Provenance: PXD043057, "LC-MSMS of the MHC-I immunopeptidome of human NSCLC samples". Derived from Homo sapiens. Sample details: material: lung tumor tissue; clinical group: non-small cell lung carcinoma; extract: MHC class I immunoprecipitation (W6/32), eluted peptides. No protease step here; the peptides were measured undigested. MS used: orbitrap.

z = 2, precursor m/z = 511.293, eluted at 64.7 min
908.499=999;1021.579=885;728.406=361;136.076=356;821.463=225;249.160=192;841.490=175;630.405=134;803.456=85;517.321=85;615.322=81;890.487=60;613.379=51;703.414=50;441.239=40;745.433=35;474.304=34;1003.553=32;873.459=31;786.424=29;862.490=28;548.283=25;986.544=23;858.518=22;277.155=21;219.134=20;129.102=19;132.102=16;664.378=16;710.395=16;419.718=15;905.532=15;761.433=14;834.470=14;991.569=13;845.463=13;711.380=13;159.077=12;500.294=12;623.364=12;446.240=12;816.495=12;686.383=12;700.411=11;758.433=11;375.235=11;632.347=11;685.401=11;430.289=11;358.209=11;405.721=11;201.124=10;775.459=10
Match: YIDRVRSL
Match confidence: strong, 85%
Not ruled out: YLDRVRSL [very weak, 15%]
Molecular formula: C45H76N14O13 | Monoisotopic mass: 1020.5716 Da | Bonds covered: 7 of 7 | Measured neutral mass: 1020.571 Da | Order taken from the database: none
Labelled peaks, assuming the first: y1 132.102; Y immonium 136.076; y2-H2O 201.124; y2 219.134; a2 249.160; b2 277.155; y3-NH3 358.209; y3 375.235; y4 474.304; b4 548.283; y5-NH3 613.379; y5 630.405; y6-NH3 728.406; y6 745.433; a6 775.459; b6-NH3 786.424; b6 803.456; y7-NH3 841.490; y7 858.518; a7 862.490; b7-NH3 873.459; b7 890.487; prec 1021.579